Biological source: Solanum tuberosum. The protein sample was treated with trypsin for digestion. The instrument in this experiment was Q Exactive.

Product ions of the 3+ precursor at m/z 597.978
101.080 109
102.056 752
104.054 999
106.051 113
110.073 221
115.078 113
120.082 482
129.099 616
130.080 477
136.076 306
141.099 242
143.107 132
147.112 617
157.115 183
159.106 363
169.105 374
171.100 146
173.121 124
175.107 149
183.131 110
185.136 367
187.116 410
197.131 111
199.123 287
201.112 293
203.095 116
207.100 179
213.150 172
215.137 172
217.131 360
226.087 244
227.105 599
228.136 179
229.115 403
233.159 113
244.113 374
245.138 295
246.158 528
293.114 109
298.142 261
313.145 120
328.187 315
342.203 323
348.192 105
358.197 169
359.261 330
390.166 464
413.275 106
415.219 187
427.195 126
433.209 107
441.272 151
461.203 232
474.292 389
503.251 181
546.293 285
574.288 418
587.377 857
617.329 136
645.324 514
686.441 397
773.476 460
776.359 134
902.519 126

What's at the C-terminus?
Lysine, symbol K.

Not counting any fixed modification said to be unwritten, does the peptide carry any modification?
No, none to report.

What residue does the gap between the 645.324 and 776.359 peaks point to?
The residue matching the gap of 131.035 is methionine (M), residue mass 131.040.

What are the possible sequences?
APEYLAMNESVLDLVK, very strong, 99%

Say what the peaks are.
imm(E) at 102.056, imm(M) at 104.054, imm(Y) at 136.076, y1 at 147.112, b3 at 298.142, int. VLD at 328.187, int. LDL at 342.203, int. YLA at 348.192, y3 at 359.261, int. PEY at 390.166, int. SVLD at 415.219, a4 at 433.209, int. VLDL at 441.272, b4 at 461.203, y4 at 474.292, int. PEYL at 503.251, a5 at 546.293, b5 at 574.288, y5 at 587.377, a6 at 617.329, b6 at 645.324, y6 at 686.441, y7 at 773.476, b7 at 776.359, y8 at 902.519

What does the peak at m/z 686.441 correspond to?
m/z 686.441 = y6; the last 6 residues (VLDLVK), charge 1+.

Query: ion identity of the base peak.
The ion observed at m/z 104.054 is imm(M). It represents the immonium ion of methionine.

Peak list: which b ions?
b3, b4, b5, b6 and b7.

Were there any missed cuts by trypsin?
It has none.